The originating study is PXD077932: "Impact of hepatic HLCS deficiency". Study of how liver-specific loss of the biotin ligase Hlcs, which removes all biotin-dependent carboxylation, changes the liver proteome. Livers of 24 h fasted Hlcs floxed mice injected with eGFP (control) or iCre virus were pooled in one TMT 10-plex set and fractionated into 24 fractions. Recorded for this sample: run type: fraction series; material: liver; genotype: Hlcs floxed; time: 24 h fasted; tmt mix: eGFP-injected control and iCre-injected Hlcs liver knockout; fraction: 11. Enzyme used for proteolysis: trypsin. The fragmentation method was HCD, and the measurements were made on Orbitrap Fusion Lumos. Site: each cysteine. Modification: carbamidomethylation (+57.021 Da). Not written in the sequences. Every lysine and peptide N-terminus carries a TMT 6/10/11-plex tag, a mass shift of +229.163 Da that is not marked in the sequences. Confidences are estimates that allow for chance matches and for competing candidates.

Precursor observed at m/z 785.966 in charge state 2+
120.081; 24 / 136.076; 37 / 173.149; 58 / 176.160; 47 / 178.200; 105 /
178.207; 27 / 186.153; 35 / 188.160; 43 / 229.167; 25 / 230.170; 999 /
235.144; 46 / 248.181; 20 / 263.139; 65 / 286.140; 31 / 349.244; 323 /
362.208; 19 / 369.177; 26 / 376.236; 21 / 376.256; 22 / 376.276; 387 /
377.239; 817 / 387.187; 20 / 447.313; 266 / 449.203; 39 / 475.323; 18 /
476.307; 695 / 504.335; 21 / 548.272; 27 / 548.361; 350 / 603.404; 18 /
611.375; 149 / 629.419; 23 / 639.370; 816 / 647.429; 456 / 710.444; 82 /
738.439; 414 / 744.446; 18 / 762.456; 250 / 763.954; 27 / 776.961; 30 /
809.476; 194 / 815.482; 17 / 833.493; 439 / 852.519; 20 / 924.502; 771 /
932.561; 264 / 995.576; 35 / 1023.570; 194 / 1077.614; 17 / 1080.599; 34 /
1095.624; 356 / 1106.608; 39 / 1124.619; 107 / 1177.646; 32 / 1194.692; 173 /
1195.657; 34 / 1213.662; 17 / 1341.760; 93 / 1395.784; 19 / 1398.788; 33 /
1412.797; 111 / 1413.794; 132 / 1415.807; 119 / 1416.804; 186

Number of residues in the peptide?
10 amino acid residues.

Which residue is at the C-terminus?
Lysine, i.e. K.

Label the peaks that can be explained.
m/z 376.276: y(1) +K
m/z 447.313: y(2) +A
m/z 548.361: y(3) +T
m/z 647.429: y(4) +V
m/z 762.456: y(5) +D
m/z 833.493: y(6) +A
m/z 932.561: y(7) +V
m/z 1095.624: y(8) +Y
m/z 1194.692: y(9) +V
m/z 377.239: b(1) +F
m/z 476.307: b(2) +V
m/z 639.370: b(3) +Y
m/z 738.439: b(4) +V
m/z 809.476: b(5) +A
m/z 924.502: b(6) +D
m/z 1023.570: b(7) +V
m/z 1124.619: b(8) +T
m/z 1195.657: b(9) +A
m/z 629.419: y(4)-H2O
m/z 744.446: y(5)-H2O
m/z 815.482: y(6)-H2O
m/z 1077.614: y(8)-H2O
m/z 1106.608: b(8)-H2O
m/z 1177.646: b(9)-H2O
m/z 349.244: a(1)
m/z 611.375: a(3)
m/z 710.444: a(4)
m/z 995.576: a(7)
m/z 776.961: p-H2O(2+)
m/z 235.144: internal-VY-CO
m/z 263.139: internal-VY
m/z 286.140: internal-VAD
m/z 362.208: internal-VYV
m/z 387.187: internal-ADVT
m/z 449.203: internal-YVAD
m/z 120.081: imm F
m/z 136.076: imm Y
m/z 230.170: intact tag

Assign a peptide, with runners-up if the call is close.
FVYVADVTAK, probability 99%